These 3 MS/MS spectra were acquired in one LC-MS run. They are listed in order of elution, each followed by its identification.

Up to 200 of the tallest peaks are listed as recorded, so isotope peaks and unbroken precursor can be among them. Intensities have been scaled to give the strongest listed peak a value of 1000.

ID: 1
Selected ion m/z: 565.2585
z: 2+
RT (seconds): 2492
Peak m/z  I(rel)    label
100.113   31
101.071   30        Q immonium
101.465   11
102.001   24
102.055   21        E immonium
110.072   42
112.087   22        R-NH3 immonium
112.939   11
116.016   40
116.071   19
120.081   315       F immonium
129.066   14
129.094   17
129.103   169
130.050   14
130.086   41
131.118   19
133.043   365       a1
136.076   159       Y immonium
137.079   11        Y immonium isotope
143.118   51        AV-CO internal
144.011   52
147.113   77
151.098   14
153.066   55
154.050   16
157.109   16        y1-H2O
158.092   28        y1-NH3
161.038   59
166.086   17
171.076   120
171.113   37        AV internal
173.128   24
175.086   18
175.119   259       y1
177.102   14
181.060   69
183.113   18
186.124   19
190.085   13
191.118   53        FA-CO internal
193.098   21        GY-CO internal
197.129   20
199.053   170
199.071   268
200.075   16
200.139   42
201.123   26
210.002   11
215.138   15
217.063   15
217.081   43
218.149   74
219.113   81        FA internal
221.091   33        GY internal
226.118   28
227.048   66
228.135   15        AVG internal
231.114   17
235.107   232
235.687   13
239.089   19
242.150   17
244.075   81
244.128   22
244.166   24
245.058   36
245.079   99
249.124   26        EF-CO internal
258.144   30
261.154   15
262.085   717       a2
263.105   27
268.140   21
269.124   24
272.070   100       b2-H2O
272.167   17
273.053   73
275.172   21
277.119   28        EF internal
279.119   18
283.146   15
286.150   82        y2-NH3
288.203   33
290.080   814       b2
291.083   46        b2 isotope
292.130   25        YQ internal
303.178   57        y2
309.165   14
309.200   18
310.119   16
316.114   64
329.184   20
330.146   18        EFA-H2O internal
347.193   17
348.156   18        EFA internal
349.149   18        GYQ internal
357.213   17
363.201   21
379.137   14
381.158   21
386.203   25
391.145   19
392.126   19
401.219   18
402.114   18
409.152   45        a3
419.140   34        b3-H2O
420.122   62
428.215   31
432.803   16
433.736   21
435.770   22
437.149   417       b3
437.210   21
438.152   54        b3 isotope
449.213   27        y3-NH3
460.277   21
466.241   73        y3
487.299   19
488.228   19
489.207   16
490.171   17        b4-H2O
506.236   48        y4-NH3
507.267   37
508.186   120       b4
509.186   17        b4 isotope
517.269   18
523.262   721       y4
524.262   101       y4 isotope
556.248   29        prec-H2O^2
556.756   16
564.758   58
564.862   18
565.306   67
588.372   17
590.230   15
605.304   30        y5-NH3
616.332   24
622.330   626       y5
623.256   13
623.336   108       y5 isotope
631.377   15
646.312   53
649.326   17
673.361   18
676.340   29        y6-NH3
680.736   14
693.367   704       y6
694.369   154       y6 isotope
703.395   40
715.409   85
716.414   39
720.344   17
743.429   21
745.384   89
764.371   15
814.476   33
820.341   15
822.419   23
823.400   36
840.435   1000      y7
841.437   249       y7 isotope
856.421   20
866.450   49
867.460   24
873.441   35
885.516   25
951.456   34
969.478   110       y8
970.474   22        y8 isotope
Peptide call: C(+57.02)EFAVGYQR
Match probability: 99%

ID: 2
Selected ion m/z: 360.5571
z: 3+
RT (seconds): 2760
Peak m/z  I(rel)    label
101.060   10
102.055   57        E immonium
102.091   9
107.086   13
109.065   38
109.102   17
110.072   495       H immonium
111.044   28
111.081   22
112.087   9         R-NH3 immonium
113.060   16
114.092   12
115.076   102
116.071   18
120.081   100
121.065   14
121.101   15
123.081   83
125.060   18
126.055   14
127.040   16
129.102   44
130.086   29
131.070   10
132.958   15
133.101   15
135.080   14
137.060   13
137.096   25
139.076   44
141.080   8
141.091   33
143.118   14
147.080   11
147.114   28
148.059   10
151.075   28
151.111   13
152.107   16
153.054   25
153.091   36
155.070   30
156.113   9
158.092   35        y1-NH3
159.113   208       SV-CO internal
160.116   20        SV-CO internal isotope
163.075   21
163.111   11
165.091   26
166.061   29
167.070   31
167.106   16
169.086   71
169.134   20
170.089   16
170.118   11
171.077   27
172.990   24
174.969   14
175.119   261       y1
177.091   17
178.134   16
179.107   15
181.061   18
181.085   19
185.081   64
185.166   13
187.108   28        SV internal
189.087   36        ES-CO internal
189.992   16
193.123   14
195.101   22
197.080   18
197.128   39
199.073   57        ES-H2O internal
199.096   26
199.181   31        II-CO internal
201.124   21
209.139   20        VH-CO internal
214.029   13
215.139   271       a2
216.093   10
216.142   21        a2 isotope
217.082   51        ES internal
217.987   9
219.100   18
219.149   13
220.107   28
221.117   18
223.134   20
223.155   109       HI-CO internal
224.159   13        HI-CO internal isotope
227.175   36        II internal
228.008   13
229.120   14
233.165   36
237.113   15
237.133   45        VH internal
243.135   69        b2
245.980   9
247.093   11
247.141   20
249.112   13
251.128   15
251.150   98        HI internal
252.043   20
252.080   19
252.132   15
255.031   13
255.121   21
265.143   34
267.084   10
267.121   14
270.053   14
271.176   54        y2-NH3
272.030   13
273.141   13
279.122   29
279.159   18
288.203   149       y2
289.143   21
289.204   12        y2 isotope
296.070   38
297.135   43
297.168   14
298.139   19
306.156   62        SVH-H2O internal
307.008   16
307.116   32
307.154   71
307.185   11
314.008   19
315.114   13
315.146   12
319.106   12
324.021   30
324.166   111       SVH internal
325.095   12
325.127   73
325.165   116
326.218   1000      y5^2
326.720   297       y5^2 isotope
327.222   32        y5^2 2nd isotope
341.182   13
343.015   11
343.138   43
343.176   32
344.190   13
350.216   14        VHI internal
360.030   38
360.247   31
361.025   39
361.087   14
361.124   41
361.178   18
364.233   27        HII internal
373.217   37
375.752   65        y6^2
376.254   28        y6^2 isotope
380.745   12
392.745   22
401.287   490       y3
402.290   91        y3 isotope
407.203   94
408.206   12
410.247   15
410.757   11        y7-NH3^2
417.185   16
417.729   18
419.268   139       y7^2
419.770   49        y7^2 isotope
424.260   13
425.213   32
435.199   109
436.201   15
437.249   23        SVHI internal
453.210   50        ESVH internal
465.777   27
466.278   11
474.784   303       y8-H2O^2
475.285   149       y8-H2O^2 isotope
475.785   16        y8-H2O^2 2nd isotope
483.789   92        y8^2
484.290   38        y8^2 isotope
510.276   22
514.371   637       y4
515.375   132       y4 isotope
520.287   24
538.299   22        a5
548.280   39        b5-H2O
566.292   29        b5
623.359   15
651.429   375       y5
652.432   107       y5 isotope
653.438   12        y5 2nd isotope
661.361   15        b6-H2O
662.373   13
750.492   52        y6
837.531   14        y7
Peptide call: LESVHIILR
Match probability: 99%

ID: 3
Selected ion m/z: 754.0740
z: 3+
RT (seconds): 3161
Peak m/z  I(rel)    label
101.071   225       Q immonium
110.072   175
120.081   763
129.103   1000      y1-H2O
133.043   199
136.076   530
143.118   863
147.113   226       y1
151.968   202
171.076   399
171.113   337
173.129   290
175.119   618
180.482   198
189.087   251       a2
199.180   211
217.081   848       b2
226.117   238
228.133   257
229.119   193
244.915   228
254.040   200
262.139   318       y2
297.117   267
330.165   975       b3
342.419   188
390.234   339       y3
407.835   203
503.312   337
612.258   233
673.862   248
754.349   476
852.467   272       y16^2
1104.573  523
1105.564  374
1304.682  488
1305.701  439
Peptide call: TDILNAQTVSLSNDTIAIKDK
Match probability: 90%

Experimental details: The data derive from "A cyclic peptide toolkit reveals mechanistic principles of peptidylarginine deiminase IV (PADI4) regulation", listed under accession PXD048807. Sampled organism(s): Mus musculus. Experimental condition: strain: E14 mouse embryonic stem cells; material: cell lysate; genotype: stable expression of human PADI4; extract: cyclic peptide pull-down. The digesting enzyme was trypsin. Run on Q Exactive, fragmented with HCD.